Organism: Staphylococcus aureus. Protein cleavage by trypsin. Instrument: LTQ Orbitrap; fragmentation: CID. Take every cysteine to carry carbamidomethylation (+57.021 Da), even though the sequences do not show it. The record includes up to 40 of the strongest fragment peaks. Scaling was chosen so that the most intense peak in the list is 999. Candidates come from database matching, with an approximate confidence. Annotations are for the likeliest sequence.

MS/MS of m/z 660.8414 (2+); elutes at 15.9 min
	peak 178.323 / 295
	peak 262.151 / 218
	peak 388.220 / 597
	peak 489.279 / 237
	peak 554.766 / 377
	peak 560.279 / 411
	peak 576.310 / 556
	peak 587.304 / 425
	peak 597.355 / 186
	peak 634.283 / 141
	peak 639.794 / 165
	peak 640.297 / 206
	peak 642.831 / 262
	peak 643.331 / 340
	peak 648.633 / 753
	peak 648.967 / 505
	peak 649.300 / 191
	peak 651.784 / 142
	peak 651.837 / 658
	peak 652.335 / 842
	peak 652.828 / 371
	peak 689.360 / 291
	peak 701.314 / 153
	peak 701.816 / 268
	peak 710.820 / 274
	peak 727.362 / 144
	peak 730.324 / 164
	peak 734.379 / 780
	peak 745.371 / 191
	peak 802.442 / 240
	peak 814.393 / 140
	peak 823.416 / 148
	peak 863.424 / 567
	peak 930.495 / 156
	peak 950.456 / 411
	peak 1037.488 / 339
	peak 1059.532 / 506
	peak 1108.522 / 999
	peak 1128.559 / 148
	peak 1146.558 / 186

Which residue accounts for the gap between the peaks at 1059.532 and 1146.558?
The match is serine (S): gap 87.026, residue mass 87.032.

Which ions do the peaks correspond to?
{"y11+": 1108.522, "precursor-NH3++": 652.335, "y7+": 734.379, "precursor-H2O++": 651.837, "y8+": 863.424, "y5+": 576.310, "b11+": 1059.532, "b6+": 587.304, "y9+": 950.456, "y11++": 554.766, "y10+": 1037.488, "y4+": 489.279, "y2+": 262.151, "b8+": 745.371, "b12+": 1146.558, "b12-H2O+": 1128.559, "b8-H2O+": 727.362, "b9-H2O+": 814.393}

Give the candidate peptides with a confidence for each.
VIASSEASSNLSR, 0.99